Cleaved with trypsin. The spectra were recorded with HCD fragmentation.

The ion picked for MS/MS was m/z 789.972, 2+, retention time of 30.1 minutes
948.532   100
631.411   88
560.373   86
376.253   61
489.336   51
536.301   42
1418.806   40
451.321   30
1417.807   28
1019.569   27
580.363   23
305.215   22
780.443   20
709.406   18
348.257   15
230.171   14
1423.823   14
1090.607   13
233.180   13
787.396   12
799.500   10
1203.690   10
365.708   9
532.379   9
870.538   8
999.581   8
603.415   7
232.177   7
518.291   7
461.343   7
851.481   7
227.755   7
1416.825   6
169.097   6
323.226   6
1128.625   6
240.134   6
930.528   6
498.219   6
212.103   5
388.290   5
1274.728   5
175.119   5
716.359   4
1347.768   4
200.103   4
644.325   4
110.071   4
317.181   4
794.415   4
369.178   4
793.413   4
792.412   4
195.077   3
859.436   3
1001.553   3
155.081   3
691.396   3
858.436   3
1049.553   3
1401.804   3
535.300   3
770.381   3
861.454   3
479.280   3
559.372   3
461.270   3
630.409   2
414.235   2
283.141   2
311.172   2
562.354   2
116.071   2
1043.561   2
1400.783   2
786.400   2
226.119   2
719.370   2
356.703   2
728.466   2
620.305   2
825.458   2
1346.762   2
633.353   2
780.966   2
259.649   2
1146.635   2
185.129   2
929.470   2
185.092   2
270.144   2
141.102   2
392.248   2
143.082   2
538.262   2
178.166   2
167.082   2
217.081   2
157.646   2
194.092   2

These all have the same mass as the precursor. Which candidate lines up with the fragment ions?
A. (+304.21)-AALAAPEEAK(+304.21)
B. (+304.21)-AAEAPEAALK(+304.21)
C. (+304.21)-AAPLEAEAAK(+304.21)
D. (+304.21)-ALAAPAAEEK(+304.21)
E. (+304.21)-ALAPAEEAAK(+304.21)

The answer is D, (+304.21)-ALAAPAAEEK(+304.21).

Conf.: very high, 99%
Fragment assignments: int(AP-CO) at 141.102 | int(AA) at 143.082 | int(AP) at 169.097 | int(LA) at 185.129 | int(AAP) at 240.134 | whole tag at 305.215 | int(AAPA) at 311.172 | a1 at 348.257 | int(PAAE) at 369.178 | b1 at 376.253 | y1 at 451.321 | a2 at 461.343 | b2 at 489.336 | int(PAAEE) at 498.219 | a3 at 532.379 | b3 at 560.373 | y2-H2O at 562.354 | y2 at 580.363 | a4 at 603.415 | b4 at 631.411 | y3-H2O at 691.396 | y3 at 709.406 | b5 at 728.466 | y4 at 780.443 | precursor-H2O(2+) at 780.966 | b6 at 799.500 | y5 at 851.481 | b7 at 870.538 | y6-H2O at 930.528 | y6 at 948.532 | b8 at 999.581 | y7-H2O at 1001.553 | y7 at 1019.569 | y8 at 1090.607 | b9 at 1128.625 | y9 at 1203.690